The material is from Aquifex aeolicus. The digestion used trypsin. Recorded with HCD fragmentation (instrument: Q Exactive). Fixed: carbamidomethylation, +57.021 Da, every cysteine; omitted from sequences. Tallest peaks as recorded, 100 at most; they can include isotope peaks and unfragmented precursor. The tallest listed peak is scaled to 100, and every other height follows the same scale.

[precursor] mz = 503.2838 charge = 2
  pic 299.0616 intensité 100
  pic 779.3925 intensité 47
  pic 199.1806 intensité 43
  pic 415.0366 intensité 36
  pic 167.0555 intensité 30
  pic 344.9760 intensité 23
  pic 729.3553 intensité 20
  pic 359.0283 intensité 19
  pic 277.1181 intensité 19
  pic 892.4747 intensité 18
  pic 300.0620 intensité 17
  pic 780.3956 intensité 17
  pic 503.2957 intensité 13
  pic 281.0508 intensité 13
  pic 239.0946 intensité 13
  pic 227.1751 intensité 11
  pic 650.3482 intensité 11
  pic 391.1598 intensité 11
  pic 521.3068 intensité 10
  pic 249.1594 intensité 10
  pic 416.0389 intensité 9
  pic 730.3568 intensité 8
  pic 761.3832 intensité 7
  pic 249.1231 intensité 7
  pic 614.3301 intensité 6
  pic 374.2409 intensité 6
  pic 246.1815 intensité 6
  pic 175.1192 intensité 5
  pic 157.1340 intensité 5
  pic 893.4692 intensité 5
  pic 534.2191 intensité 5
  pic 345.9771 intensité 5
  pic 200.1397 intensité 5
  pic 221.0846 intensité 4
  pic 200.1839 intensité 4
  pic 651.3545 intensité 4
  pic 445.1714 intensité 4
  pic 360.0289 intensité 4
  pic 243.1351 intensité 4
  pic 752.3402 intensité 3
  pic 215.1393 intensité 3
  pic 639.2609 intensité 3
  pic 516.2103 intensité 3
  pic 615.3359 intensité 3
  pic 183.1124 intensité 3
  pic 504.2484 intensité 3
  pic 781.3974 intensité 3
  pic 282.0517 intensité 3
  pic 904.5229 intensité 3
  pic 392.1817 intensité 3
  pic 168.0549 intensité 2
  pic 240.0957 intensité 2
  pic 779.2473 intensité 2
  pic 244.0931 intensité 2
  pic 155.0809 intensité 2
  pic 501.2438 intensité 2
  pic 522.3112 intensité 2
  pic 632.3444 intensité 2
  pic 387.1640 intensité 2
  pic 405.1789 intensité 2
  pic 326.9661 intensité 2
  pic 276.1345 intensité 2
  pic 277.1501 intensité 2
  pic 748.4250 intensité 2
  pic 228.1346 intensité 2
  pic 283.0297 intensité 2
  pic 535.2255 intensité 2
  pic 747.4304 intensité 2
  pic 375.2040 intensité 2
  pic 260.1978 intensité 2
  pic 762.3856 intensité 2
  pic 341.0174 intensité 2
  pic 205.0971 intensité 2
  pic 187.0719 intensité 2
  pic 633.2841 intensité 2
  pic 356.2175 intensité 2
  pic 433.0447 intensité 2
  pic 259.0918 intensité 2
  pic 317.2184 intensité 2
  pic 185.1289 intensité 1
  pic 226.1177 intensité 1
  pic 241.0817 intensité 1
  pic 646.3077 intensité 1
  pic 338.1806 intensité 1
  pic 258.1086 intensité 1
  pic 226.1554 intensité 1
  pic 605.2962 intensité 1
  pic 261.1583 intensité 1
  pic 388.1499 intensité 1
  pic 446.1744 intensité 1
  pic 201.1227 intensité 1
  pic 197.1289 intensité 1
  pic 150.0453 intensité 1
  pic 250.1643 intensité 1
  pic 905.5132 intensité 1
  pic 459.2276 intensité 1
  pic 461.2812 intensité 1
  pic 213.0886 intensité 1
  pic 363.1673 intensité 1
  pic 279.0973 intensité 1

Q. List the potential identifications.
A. LLEEFGAVK [0.99]

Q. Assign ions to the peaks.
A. [(199.1806, "a2"), (200.1839, "a2+i"), (227.1751, "b2"), (228.1346, "int. GAV"), (246.1815, "y2"), (261.1583, "y5^2"), (276.1345, "int. FGA"), (317.2184, "y3"), (356.2175, "b3"), (374.2409, "y4"), (375.2040, "int. FGAV"), (405.1789, "int. EFGA"), (521.3068, "y5"), (522.3112, "y5+i"), (632.3444, "y6-H2O"), (650.3482, "y6"), (651.3545, "y6+i"), (761.3832, "y7-H2O"), (762.3856, "y7-H2O+i"), (779.3925, "y7"), (780.3956, "y7+i"), (781.3974, "y7+2i"), (892.4747, "y8")]

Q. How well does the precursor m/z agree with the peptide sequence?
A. Theoretical m/z = 503.2844, thus error = -1.2 ppm.